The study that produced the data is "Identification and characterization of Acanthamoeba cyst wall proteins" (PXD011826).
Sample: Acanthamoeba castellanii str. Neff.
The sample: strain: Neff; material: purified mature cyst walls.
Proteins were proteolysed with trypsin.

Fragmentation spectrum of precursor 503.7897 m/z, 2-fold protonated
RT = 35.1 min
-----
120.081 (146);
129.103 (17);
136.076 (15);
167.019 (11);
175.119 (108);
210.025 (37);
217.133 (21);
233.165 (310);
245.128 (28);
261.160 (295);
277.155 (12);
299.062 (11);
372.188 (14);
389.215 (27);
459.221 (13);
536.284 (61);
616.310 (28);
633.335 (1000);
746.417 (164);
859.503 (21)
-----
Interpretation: FLIPFVDR
Confidence in the match: near certain, 99%
Monoisotopic mass: 1005.5648 Da; Intensity explained: 96%; Bonds covered: 6 of 7; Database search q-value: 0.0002; Protein: SPFH domain / Band 7 family protein (ACA1_156480, L8GK25); Position in protein: 89-96; Precursor neutral mass: 1005.565 Da; Residues the ladder does not order: V6-D7
Peak annotations:
-----
120.081 (146) immonium F;
129.103 (17) none;
136.076 (15) none;
167.019 (11) none;
175.119 (108) y1;
210.025 (37) none;
217.133 (21) int(PF-CO);
233.165 (310) a2;
245.128 (28) int(PF);
261.160 (295) b2;
277.155 (12) none;
299.062 (11) none;
372.188 (14) y3-NH3;
389.215 (27) y3;
459.221 (13) int(PFVD);
536.284 (61) y4;
616.310 (28) y5-NH3;
633.335 (1000) y5;
746.417 (164) y6;
859.503 (21) y7
-----